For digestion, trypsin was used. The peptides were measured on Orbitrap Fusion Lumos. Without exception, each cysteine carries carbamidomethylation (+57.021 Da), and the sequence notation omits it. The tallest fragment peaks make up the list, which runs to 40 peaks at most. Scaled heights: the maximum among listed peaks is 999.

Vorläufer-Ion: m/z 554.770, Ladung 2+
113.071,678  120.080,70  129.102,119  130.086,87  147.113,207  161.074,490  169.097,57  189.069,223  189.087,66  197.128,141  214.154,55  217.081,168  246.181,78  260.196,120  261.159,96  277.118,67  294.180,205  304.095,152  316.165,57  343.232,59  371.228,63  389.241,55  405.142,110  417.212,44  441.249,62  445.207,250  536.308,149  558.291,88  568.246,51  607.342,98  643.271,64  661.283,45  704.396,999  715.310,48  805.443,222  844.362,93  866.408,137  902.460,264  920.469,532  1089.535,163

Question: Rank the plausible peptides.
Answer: GMDTPAFELK
Assignment confidence: secure
Also possible: none close

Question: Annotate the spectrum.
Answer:
| m/z | ion |
|---|---|
| 120.08 | immonium F |
| 129.10 | y1-H2O |
| 130.09 | y1-NH3 |
| 147.11 | y1 |
| 161.07 | a2 |
| 169.10 | internal-PA |
| 189.07 | b2 |
| 189.09 | internal-DT-CO |
| 217.08 | internal-DT |
| 260.20 | y2 |
| 277.12 | internal-FE |
| 304.10 | b3 |
| 316.17 | internal-PAF |
| 371.23 | y3-H2O |
| 389.24 | y3 |
| 405.14 | b4 |
| 417.21 | internal-TPAF |
| 445.21 | internal-PAFE |
| 536.31 | y4 |
| 558.29 | internal-PAFEL |
| 607.34 | y5 |
| 704.40 | y6 |
| 805.44 | y7 |
| 902.46 | y8-H2O |
| 920.47 | y8 |

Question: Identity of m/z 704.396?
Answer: m/z 704.396 represents y6, namely the last 6 residues (PAFELK), charge 1+.

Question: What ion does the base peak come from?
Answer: The peak at m/z 704.396 belongs to y6, i.e. the last 6 residues (PAFELK), charge 1+.

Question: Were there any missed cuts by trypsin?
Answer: No missed cleavages.